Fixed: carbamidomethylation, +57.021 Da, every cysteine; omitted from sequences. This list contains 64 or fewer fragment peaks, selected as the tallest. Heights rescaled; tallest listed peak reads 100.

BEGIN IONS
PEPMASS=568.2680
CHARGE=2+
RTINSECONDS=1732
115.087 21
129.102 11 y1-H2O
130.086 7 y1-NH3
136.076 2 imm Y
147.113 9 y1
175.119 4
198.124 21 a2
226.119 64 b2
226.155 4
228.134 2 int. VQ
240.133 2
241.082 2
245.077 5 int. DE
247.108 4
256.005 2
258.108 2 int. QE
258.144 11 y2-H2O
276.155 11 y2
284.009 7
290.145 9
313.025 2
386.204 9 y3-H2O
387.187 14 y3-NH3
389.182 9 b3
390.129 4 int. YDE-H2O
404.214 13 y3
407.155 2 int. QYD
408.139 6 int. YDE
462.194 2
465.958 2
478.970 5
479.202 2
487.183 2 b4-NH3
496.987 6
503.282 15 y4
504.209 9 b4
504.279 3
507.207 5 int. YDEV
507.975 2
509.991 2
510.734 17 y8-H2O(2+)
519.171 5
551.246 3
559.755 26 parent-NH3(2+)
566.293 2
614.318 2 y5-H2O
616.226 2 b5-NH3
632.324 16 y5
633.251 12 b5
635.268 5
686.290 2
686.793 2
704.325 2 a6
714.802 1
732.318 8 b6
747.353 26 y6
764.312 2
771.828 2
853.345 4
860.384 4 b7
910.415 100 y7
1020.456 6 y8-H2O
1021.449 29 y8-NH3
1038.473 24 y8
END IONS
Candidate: PQYDEVQEK, very strong
Elemental formula: C49H74N12O19; Mass error: +1.9 ppm; Explained intensity: 82%; Protein: Transmembrane protein 51 (TMEM51, Q9NW97); Species: Homo sapiens; Measured neutral mass: 1134.521 Da; Order taken from the database: none

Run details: The analysed material came from Homo sapiens. Peptides were fragmented with HCD.